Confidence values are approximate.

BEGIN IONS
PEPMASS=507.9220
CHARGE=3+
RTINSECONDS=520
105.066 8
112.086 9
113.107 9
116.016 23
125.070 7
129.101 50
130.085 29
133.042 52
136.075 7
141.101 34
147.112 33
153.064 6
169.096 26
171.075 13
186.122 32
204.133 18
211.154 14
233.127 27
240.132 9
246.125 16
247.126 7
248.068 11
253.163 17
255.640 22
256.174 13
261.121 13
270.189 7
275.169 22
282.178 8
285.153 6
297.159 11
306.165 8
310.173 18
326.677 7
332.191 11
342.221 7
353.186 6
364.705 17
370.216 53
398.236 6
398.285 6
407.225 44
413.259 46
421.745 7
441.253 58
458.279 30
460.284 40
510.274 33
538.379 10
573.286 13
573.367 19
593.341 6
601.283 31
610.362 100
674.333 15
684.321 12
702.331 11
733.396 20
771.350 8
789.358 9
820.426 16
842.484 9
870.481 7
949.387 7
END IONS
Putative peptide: RVNAC[Carbamidomethyl]TSC[Carbamidomethyl]IK[Carbamidomethyl]AGK (likely, 75%)
Precursor neutral mass: 1520.744 Da
Fragment assignments: imm R-NH3 = 112.09, y(1)-H2O = 129.10, y(1)-NH3 = 130.09, imm C(cam) = 133.04, y(1) = 147.11, y(2)-H2O = 186.12, y(2) = 204.13, b(2) = 256.17, y(3) = 275.17, int(VNA) = 285.15, a(3) = 342.22, b(3) = 370.22, a(4) = 413.26, b(4) = 441.25, y(4) = 460.28, a(5) = 573.29, y(5) = 573.37, b(5) = 601.28, a(6) = 674.33, b(6)-H2O = 684.32, b(6) = 702.33, y(6) = 733.40, b(7)-H2O = 771.35, b(7) = 789.36, y(7) = 820.43, b(8) = 949.39

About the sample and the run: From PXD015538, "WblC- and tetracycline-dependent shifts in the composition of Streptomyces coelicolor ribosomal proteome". Biological source: Streptomyces coelicolor A3(2). The study tests whether the antibiotic-responsive transcription factor WblC (WhiB7) changes the protein composition of ribosomes during tetracycline stress in Streptomyces coelicolor. 70S ribosome fractions from untreated wild type, tetracycline-treated wild type and tetracycline-treated ΔwblC cells were compared by label-free quantitative proteomics. Recorded for this sample: strain: A3(2); material: 70S ribosome fraction; genotype: wblC deletion mutant; treatment: tetracycline; dose: 0.25 µg/ml; time: 2 h. enzyme=trypsin. Data were collected with HCD fragmentation on Q Exactive.